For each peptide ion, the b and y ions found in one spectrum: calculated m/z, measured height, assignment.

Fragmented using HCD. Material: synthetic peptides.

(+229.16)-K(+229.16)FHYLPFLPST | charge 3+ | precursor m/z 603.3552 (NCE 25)
120.066	1	y1
207.098	3	y2
304.150	51	y3
417.234	2	y4
517.813	3	b4 2+
574.355	29	b5 2+
622.881	2	b6 2+
696.416	41	b7 2+
752.958	100	b8 2+
845.000	1	b10 2+
1147.703	1	b5

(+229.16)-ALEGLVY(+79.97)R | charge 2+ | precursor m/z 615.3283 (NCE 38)
175.119	95	y1
301.207	85	b1
414.291	42	b2
418.149	17	y2
517.217	13	y3
543.334	59	b3
600.355	74	b4
630.301	10	y4
687.323	82	y5
713.440	100	b5
812.508	56	b6
816.365	22	y6
929.449	38	y7

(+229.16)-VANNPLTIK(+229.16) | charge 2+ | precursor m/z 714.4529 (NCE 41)
329.239	100	b1
376.276	98	y1
400.276	63	b2
489.360	46	y2
514.319	70	b3
590.407	55	y3
628.362	95	b4
703.492	11	y4
725.414	17	b5
800.544	55	y5
838.498	18	b6
914.587	7	y6
939.546	11	b7
1028.630	4	y7
1052.630	3	b8
1099.667	7	y8